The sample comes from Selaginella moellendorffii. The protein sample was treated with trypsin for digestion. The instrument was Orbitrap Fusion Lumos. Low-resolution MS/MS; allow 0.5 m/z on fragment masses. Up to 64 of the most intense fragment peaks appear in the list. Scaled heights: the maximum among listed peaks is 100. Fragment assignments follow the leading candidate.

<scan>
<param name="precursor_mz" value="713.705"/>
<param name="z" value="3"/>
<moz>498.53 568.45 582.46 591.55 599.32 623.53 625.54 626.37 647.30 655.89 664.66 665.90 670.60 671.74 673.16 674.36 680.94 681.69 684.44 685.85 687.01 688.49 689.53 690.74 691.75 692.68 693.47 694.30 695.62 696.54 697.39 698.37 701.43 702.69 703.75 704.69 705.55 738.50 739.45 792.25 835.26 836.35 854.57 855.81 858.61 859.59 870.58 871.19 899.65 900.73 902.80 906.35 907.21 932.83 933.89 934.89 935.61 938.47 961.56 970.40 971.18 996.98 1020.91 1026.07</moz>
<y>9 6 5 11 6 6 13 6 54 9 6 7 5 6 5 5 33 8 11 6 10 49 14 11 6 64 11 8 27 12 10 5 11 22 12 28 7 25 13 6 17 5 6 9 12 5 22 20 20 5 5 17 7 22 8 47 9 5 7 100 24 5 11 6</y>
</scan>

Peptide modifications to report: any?
Yes, as follows: oxidation on M10.

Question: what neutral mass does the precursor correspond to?
(m/z − 1.00728) × 3 = 2138.093 Da.

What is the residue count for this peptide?
The peptide has 20 residues.

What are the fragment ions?
* 854.57 = y7
* 835.26 = y14^2+
* 870.58 = y15^2+
* 906.35 = y16^2+
* 934.89 = y17^2+
* 970.40 = y18^2+
* 647.30 = y18^3+
* 1020.91 = y19^2+
* 680.94 = y19^3+
* 932.83 = b18^2+
* 996.98 = b19^2+

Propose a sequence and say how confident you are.
VTAGAAEKPM[Oxidation]ITVTYKGEEK (high)

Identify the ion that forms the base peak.
mz=970.40; ion=y18^2+; description=the last 18 residues (AGAAEKPMITVTYKGEEK), charge 2+